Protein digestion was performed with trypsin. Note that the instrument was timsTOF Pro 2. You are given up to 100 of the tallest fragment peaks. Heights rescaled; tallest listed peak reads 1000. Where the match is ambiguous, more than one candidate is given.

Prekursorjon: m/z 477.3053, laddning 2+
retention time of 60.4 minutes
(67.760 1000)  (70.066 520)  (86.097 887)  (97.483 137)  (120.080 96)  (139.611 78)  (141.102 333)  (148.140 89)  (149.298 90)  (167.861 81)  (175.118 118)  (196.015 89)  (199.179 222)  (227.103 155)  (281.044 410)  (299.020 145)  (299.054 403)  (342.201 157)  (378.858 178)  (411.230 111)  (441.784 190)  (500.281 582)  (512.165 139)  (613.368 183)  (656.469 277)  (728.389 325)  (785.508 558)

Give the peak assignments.
y_6 656.47
y_7 +E 785.51
y_8²⁺ +P 441.78
b_4 411.23
a_2 141.10
P immonium 70.07
L/I immonium 86.10

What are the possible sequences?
{"APELLLGLK": 0.98}